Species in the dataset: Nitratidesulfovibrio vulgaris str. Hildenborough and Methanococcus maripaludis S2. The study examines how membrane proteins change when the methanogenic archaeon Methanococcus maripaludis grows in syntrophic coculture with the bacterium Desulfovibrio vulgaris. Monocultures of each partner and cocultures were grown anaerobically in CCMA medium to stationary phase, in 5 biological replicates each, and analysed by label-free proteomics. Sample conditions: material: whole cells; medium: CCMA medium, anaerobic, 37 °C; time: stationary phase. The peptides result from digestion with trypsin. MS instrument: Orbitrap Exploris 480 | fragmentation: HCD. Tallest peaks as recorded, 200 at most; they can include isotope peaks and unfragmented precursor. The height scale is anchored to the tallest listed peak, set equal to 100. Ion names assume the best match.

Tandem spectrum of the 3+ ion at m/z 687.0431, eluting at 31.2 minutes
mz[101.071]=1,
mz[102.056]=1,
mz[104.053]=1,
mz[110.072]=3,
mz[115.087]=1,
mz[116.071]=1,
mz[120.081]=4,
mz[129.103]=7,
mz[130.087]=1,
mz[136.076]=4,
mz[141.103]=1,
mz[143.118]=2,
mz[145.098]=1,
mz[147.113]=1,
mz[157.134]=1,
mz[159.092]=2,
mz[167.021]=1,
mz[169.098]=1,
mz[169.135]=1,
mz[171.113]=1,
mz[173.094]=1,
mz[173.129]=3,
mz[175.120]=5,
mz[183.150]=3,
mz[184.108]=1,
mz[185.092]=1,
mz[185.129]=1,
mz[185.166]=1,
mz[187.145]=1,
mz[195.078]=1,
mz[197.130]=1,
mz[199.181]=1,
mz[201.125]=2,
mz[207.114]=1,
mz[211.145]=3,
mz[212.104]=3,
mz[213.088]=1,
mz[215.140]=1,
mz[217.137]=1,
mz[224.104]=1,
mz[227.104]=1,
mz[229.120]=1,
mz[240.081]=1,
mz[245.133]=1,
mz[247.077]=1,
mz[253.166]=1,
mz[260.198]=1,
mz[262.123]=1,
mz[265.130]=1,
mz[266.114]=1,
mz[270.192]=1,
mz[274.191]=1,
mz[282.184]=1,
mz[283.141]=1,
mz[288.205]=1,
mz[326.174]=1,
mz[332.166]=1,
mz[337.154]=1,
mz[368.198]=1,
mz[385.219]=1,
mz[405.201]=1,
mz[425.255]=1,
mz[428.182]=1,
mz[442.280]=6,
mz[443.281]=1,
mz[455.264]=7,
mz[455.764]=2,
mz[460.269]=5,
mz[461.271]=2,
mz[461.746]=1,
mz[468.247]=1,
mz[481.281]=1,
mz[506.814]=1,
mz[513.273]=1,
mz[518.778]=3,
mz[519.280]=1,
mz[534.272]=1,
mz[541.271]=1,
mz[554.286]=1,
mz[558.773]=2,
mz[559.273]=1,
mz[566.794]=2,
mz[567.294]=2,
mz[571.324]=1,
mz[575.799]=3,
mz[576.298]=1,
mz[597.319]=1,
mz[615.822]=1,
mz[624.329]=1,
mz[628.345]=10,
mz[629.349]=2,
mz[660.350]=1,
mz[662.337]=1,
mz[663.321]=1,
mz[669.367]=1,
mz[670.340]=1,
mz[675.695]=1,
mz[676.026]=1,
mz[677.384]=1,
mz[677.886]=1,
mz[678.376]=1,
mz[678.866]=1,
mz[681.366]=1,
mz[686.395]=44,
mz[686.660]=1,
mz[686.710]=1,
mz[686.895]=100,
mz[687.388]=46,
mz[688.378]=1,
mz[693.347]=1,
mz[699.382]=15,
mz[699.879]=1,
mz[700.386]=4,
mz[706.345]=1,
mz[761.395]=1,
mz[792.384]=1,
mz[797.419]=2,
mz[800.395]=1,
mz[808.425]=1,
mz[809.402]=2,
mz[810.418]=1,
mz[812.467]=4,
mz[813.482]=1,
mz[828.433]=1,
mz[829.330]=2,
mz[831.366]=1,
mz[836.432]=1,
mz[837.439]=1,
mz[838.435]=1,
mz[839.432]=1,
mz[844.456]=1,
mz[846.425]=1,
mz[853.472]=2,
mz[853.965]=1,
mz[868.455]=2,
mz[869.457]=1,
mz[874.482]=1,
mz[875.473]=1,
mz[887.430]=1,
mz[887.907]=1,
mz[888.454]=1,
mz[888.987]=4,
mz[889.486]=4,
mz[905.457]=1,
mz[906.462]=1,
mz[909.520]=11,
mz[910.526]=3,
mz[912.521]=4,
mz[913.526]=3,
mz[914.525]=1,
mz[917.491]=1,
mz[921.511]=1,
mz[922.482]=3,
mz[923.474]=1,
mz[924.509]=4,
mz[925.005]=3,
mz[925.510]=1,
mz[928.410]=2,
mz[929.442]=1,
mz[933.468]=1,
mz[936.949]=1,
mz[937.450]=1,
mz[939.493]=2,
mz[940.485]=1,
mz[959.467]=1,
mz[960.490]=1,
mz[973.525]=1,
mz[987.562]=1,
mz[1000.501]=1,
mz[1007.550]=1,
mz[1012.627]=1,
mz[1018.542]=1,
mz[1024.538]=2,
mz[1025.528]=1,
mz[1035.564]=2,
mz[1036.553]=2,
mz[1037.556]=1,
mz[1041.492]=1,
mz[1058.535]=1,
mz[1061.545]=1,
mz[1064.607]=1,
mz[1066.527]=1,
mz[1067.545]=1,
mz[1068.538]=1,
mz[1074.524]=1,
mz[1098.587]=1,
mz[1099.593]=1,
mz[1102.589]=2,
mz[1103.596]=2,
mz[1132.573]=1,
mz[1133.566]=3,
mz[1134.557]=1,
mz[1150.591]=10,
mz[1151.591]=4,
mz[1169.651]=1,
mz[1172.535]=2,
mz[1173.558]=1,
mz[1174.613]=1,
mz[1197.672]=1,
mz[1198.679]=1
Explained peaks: 102.056 is imm(E); 141.103 is PA-CO internal; 143.118 is GL-CO internal; 157.134 is LA-CO internal; 169.098 is PA internal; 171.113 is GL internal; 175.120 is y1; 183.150 is PL-CO internal; 184.108 is a2; 185.092 is PD-CO internal; 185.129 is LA internal; 195.078 is b2-NH3; 201.125 is DL-CO internal; 211.145 is PL internal; 212.104 is b2; 213.088 is PD internal; 227.104 is EP internal; 229.120 is DL internal; 265.130 is b3-H2O; 266.114 is b3-NH3; 282.184 is PLA internal; 283.141 is b3; 288.205 is y2; 326.174 is PDL internal; 337.154 is b4-NH3; 405.201 is b8++; 425.255 is y4-NH3; 442.280 is y4; 443.281 is y4 M+1; 455.264 is y9++; 455.764 is y9++ M+1; 461.746 is b9++; 468.247 is PLAGE internal; 554.286 is PDLLD internal; 566.794 is b11-H2O++; 567.294 is b11-H2O++ M+1; 571.324 is y5; 575.799 is b11++; 576.298 is b11++ M+1; 597.319 is b6; 624.329 is b12++; 628.345 is y6; 629.349 is y6 M+1; 681.366 is precursor-NH3+++; 699.382 is y7; 700.386 is y7 M+1; 809.402 is b8; 812.467 is y8; 853.472 is y16++; 888.987 is y17++; 889.486 is y17++ M+1; 905.457 is b9-NH3; 906.462 is b9-NH3 M+1; 909.520 is y9; 910.526 is y9 M+1; 922.482 is b9; 924.509 is y18++; 925.005 is y18++ M+1; 925.510 is y18++ M+2; 1018.542 is b10-NH3; 1024.538 is y10; 1035.564 is b10; 1132.573 is b11-H2O; 1133.566 is b11-NH3; 1150.591 is b11; 1151.591 is b11 M+1
ID: NPAASRPDLLDPLAGEPGLR (confidence 99%)
Modifications: none; Elemental formula: C89H147N27O29; Calculated mass: 2058.0858 Da; Precursor error: +10.5 ppm; Explained intensity: 32%; Backbone bonds with an ion: 15 of 19; Protein's organism: Nitratidesulfovibrio vulgaris; Neutral mass: 2058.107 Da; Residues whose order the peaks leave open: N1-P2, S5-R6, P7-D8, P17-G18
Further peaks fit a co-eluting peptide: IRDILVSDWVR, 2+, precursor 686.40. Ions: 270.192 is b2; 274.191 is y2; 385.219 is b3; 460.269 is y3; 761.395 is y6; 874.482 is y7; 912.521 is b8; 987.562 is y8; 1102.589 is y9; 1197.672 is b10